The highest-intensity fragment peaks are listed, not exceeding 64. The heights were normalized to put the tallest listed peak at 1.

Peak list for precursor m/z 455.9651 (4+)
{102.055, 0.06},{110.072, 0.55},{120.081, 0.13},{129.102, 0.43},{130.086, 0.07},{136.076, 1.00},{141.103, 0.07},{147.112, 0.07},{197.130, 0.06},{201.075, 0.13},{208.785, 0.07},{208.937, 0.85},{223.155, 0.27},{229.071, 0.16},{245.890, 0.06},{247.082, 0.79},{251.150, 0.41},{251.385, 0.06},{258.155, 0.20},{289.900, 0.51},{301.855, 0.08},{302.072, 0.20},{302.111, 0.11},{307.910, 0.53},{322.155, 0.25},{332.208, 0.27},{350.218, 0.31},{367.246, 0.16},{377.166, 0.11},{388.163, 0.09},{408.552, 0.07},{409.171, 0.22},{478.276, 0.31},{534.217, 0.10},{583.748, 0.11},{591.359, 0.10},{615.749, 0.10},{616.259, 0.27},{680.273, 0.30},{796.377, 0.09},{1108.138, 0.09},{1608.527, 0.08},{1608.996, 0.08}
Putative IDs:
1. HIVQLYSYHGGEDM[Oxidation]R: near certain
Mods: oxidation on M14
Elemental formula: C79H117N23O25S
Share of listed intensity explained: 48%
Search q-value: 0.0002
Order taken from the database: H1-I2, S7-Y8, G10-D13, M14-R15
Annotation:
{102.055, 0.06} <imm(E)>,{110.072, 0.55} <imm(H)>,{120.081, 0.13} <unknown>,{129.102, 0.43} <unknown>,{130.086, 0.07} <unknown>,{136.076, 1.00} <imm(Y)>,{141.103, 0.07} <unknown>,{147.112, 0.07} <unknown>,{197.130, 0.06} <unknown>,{201.075, 0.13} <unknown>,{208.785, 0.07} <unknown>,{208.937, 0.85} <unknown>,{223.155, 0.27} <a2>,{229.071, 0.16} <unknown>,{245.890, 0.06} <unknown>,{247.082, 0.79} <unknown>,{251.150, 0.41} <b2>,{251.385, 0.06} <unknown>,{258.155, 0.20} <y2-CH4SO>,{289.900, 0.51} <unknown>,{301.855, 0.08} <unknown>,{302.072, 0.20} <unknown>,{302.111, 0.11} <unknown>,{307.910, 0.53} <unknown>,{322.155, 0.25} <y2>,{332.208, 0.27} <b3-H2O>,{350.218, 0.31} <b3>,{367.246, 0.16} <unknown>,{377.166, 0.11} <y7-CH4SO²⁺>,{388.163, 0.09} <SYH internal>,{408.552, 0.07} <unknown>,{409.171, 0.22} <y7²⁺>,{478.276, 0.31} <b4>,{534.217, 0.10} <y9²⁺>,{583.748, 0.11} <y10-CH4SO²⁺>,{591.359, 0.10} <b5>,{615.749, 0.10} <y10²⁺>,{616.259, 0.27} <unknown>,{680.273, 0.30} <y6>,{796.377, 0.09} <unknown>,{1108.138, 0.09} <unknown>,{1608.527, 0.08} <unknown>,{1608.996, 0.08} <unknown>

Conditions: Sample organism: Arabidopsis thaliana. Conditions of this sample: strain: Columbia-0; genotype: wild type. Proteolysis was carried out with trypsin. The fragmentation method was HCD, and the measurements were made on Q Exactive HF.